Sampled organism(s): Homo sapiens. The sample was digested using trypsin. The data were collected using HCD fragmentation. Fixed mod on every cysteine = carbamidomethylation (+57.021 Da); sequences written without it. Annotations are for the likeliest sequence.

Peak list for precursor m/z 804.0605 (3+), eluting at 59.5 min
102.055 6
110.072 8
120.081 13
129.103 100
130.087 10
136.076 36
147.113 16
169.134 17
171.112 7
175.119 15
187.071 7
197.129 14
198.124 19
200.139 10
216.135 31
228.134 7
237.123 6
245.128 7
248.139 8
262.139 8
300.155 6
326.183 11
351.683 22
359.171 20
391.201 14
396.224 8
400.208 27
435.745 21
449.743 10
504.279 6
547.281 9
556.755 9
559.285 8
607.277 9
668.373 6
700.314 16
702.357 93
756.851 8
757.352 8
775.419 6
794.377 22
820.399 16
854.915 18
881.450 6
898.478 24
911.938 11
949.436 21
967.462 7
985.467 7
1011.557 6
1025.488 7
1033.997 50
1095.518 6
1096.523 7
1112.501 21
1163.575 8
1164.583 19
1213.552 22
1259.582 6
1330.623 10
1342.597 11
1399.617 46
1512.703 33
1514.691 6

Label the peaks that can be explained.
129.103 = y1-H2O, 702.357 = b7, 1033.997 = y17 2+, 1399.617 = y11, 136.076 = imm Y, 1512.703 = y12, 216.135 = SK internal, 400.208 = b8 2+, 898.478 = b9, 351.683 = b7 2+, 1213.552 = y9, 1112.501 = y8, 949.436 = y7, 359.171 = PFN internal, 198.124 = SK-H2O internal, 854.915 = y14 2+, 169.134 = PV-CO internal, 147.113 = y1, 820.399 = y6, 700.314 = y11 2+, 391.201 = b8-H2O 2+, 197.129 = PV internal, 120.081 = imm F, 326.183 = b4-H2O, 911.938 = y15 2+, 1342.597 = y10, 449.743 = b9 2+, 130.087 = y1-NH3, 607.277 = y9 2+, 547.281 = y4, 556.755 = y8 2+, 262.139 = y2, 757.352 = y12 2+ isotope, 756.851 = y12 2+, 187.071 = GE internal, 245.128 = PF internal, 1025.488 = y17-NH3 2+, 985.467 = y16 2+, 171.112 = LG internal, 668.373 = PFNPVL internal, 881.450 = b9-NH3, 1011.557 = b10, 300.155 = LGE internal, 102.055 = imm E

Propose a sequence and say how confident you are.
- AGSKPFNPVLGETYECIREDK [99%]

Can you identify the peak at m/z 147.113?
The peak at m/z 147.113 belongs to y1, i.e. the last residue (K), charge 1+.